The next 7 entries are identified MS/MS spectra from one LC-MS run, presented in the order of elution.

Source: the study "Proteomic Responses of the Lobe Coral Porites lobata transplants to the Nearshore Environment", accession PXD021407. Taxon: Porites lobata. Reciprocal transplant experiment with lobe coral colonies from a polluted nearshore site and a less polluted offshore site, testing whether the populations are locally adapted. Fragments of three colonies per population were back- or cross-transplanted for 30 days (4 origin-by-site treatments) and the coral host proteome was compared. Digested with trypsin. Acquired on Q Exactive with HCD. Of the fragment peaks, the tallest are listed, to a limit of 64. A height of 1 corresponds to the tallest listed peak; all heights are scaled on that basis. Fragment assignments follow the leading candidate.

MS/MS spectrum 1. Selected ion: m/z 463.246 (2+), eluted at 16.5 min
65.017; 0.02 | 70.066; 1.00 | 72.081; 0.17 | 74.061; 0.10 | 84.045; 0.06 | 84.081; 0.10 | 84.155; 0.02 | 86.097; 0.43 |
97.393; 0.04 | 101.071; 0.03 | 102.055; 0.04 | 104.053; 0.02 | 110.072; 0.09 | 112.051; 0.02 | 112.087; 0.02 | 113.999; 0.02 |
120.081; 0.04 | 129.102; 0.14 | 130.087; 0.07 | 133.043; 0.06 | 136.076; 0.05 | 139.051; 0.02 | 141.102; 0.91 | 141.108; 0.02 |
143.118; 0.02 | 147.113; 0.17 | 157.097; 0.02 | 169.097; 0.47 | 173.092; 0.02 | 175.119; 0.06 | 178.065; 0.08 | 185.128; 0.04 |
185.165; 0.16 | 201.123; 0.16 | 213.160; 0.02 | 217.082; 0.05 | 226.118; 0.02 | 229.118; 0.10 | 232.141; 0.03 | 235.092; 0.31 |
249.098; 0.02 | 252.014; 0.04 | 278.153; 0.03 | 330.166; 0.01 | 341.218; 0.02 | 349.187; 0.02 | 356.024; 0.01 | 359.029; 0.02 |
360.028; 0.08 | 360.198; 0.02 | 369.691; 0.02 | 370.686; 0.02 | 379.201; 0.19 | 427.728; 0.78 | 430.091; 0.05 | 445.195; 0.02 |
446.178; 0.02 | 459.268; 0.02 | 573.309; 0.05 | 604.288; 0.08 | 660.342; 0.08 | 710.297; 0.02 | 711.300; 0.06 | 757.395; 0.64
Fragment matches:
ion	m/z
y1	175.12
y2	232.14
y3	360.20
y4	459.27
y5	573.31
y6	660.34
y7	757.40
y7++	379.20
y8++	427.73
b2	169.10
y7-NH3++	370.69
a2	141.10
immonium P	70.07
immonium V	72.08
immonium Q-NH3	84.05
immonium Q	101.07
immonium R-NH3	112.09
Putative peptide: APPSNVQGR (almost certain)

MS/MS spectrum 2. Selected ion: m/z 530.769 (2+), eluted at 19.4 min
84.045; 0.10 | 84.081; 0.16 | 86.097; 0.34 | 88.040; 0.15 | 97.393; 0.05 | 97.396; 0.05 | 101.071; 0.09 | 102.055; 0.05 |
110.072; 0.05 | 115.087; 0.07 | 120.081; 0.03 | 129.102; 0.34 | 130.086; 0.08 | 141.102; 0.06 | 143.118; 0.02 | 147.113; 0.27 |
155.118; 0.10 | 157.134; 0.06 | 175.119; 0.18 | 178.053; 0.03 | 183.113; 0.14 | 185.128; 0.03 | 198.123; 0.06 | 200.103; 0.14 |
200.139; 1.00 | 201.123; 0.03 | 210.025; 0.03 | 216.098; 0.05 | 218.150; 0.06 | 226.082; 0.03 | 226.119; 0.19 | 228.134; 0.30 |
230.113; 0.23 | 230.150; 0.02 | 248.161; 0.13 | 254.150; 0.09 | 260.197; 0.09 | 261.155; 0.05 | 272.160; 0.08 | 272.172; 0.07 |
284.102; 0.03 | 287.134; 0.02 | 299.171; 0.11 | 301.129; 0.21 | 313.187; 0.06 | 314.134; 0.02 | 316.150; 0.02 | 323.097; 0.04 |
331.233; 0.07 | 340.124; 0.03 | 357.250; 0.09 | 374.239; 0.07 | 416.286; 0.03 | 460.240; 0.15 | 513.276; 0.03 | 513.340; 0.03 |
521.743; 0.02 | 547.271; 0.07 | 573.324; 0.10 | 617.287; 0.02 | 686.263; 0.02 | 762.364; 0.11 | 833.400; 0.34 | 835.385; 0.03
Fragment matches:
ion	m/z
y1	147.11
y2	248.16
y4	460.24
y5	547.27
y7	762.36
y8	833.40
b2	228.13
b3	299.17
y1-H2O	129.10
y1-NH3	130.09
y2-H2O	230.15
a2	200.14
int. IA-CO	157.13
int. IA	185.13
int. SQ	216.10
int. IAS-H2O	254.15
int. IAS	272.16
int. ASQ	287.13
int. PDT	314.13
immonium Q-NH3	84.05
immonium K-NH3	84.08
immonium L/I	86.10
immonium D	88.04
immonium Q	101.07
Putative peptide: NIASQSPDTK (almost certain)

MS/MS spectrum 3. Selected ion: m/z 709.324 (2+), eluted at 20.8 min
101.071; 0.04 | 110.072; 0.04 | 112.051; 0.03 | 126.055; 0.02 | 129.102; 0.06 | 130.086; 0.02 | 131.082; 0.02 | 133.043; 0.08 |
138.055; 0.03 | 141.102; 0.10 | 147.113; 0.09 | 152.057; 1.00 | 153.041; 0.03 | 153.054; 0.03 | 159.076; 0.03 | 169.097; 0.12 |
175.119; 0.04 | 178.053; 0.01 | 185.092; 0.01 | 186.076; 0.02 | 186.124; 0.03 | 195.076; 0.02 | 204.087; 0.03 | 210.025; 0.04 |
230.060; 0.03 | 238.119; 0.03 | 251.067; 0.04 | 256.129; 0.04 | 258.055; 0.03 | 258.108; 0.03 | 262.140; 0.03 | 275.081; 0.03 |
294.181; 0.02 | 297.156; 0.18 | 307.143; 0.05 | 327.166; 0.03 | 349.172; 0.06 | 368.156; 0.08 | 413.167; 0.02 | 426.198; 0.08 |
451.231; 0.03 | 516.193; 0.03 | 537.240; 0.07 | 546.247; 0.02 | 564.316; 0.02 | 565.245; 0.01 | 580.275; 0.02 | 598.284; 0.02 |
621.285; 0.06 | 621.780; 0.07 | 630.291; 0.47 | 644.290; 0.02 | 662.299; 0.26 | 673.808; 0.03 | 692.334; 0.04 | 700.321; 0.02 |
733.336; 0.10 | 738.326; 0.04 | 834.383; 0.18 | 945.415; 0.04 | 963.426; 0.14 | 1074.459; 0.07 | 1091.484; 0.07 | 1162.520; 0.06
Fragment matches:
ion	m/z
y1	147.11
y2	262.14
y3	349.17
y5	565.25
y6	662.30
y7	733.34
y8	834.38
y9	963.43
y10	1091.48
y10++	546.25
y11	1162.52
y12++	630.29
y13++	673.81
b2	159.08
b3	256.13
b4	327.17
y1-H2O	129.10
y1-NH3	130.09
y6-H2O	644.29
y9-H2O	945.42
y10-NH3	1074.46
y10-H2O++	537.24
y12-H2O++	621.29
y12-NH3++	621.78
b3-H2O	238.12
a2	131.08
precursor-H2O++	700.32
int. PA-CO	141.10
int. PA	169.10
int. SP	185.09
int. QE	258.11
int. PAQ	297.16
int. PAQE	426.20
int. PSESD	516.19
int. PAQETA	598.28
immonium Q	101.07
Putative peptide: ASPAQETAPSESDK (almost certain)

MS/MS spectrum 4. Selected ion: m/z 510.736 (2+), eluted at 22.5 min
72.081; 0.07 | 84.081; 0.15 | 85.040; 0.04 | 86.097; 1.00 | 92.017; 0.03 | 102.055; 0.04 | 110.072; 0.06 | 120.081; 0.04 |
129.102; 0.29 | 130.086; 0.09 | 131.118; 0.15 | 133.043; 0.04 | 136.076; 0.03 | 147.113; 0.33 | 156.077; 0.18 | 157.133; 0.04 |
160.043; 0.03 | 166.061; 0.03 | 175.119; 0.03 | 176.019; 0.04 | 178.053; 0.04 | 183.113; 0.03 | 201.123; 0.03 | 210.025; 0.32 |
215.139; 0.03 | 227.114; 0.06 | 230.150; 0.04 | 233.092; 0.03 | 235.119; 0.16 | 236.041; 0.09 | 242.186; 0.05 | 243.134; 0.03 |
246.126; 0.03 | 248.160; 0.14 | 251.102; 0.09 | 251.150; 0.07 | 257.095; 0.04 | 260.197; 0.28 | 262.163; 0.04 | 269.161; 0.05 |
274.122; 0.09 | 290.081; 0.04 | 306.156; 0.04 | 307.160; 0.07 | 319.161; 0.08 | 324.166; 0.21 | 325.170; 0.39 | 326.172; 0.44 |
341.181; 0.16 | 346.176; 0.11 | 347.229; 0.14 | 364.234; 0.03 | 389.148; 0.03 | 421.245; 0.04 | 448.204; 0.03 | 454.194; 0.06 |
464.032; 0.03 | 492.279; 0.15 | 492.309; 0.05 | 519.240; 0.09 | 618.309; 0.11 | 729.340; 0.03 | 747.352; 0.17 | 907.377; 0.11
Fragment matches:
ion	m/z
y1	147.11
y3	319.16
y4	448.20
y5	519.24
y6	618.31
y7	747.35
y8	907.38
y8++	454.19
b2	274.12
y1-H2O	129.10
y1-NH3	130.09
y7-H2O	729.34
a2	246.13
int. C(+57.02)EV	389.15
immonium V	72.08
immonium K-NH3	84.08
immonium L/I	86.10
immonium E	102.06
immonium C(cam)	133.04
Putative peptide: IC(+57.02)EVAEGDK (almost certain)

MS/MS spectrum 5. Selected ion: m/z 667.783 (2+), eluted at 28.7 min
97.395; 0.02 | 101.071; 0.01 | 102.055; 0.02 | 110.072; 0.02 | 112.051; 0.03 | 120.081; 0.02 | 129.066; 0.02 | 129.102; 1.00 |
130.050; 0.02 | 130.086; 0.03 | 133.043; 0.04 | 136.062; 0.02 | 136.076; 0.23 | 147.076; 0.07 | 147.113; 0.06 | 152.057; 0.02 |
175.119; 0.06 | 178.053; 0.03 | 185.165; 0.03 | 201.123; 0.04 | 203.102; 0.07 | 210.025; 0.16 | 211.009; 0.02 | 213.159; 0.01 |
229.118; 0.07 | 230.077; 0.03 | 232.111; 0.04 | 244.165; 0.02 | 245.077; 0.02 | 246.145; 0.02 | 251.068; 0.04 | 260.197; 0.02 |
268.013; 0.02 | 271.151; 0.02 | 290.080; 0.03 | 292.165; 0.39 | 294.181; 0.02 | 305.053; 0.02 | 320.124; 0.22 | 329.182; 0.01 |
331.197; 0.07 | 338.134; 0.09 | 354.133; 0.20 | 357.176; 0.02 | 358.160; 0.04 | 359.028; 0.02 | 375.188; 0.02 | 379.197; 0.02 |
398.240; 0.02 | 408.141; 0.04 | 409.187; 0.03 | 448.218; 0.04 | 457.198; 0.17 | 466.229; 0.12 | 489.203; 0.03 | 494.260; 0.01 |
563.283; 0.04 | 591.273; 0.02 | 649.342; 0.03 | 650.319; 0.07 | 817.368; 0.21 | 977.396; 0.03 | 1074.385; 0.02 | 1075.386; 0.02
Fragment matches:
ion	m/z
y1	175.12
y5	591.27
y7	817.37
y7++	409.19
y8	977.40
y8++	489.20
b2	229.12
b3	358.16
a2	201.12
immonium E	102.06
immonium C(cam)	133.04
Putative peptide: LDEC(+57.02)PESEAER (highly likely)

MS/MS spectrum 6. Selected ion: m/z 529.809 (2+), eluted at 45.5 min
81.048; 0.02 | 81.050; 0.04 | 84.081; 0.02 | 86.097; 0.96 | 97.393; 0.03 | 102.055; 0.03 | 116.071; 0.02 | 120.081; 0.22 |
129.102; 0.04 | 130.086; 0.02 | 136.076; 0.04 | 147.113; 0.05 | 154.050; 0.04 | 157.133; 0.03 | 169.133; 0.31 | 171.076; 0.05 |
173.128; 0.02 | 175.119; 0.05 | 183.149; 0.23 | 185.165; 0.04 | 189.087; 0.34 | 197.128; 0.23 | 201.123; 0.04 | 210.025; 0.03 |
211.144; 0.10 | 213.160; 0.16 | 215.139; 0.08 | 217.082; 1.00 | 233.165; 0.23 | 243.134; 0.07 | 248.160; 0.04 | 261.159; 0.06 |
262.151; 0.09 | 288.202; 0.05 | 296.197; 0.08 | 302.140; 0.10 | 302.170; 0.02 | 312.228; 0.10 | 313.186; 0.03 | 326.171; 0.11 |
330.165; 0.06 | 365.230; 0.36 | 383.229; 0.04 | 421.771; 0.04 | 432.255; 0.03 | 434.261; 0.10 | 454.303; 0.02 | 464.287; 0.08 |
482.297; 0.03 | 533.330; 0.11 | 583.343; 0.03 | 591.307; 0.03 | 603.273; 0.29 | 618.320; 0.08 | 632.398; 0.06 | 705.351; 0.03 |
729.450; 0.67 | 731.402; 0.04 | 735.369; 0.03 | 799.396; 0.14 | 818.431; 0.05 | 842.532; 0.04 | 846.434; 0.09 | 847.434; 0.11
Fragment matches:
ion	m/z
y1	147.11
y2	248.16
y4	434.26
y5	533.33
y6	632.40
y7	729.45
y7++	365.23
y8	842.53
y8++	421.77
b2	217.08
b3	330.17
y1-H2O	129.10
y1-NH3	130.09
a2	189.09
a3	302.17
int. PV-CO	169.13
int. VT-CO	173.13
int. IP-CO	183.15
int. PV	197.13
int. VT	201.12
int. IP	211.14
int. EI-CO	215.14
int. EI	243.13
int. PVV	296.20
int. PVVS	383.23
int. PVVSV	482.30
int. PVVSVT	583.34
immonium K-NH3	84.08
immonium L/I	86.10
immonium E	102.06
Putative peptide: SEIPVVSVTK (almost certain)

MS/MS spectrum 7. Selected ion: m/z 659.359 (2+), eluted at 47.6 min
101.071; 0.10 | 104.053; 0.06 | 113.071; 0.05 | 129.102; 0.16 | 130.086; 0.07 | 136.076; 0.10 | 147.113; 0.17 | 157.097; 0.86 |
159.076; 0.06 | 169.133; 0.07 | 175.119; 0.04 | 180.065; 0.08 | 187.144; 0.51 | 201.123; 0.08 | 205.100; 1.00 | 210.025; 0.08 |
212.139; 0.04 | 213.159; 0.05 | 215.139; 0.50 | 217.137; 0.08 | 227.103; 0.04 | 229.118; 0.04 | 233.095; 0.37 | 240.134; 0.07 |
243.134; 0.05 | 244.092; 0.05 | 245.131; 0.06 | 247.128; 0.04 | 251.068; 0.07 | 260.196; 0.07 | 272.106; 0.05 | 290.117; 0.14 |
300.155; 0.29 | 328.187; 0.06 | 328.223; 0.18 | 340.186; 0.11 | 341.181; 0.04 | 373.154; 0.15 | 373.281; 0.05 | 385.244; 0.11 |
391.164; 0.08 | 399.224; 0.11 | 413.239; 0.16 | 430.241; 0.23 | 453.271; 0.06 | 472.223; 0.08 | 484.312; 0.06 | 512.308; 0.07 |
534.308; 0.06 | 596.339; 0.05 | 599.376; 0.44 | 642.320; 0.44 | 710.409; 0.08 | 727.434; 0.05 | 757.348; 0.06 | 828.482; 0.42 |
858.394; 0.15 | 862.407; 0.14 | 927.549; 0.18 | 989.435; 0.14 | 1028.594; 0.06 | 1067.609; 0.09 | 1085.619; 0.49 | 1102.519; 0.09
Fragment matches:
ion	m/z
y1	147.11
y2	260.20
y3	373.28
y5	599.38
y6	727.43
y7	828.48
y8	927.55
y9	1028.59
y10	1085.62
b2	233.10
b3	290.12
b4	391.16
y1-H2O	129.10
y1-NH3	130.09
y4-H2O	484.31
y6-NH3	710.41
y10-H2O	1067.61
y10-H2O++	534.31
b3-H2O	272.11
b4-H2O	373.15
b5-H2O	472.22
a2	205.10
int. GT	159.08
int. TV	201.12
int. EL-CO	215.14
int. PE	227.10
int. EL	243.13
int. PEL	340.19
int. PELI	453.27
immonium Q	101.07
immonium M	104.05
Putative peptide: TMGTVTQPELIK (almost certain)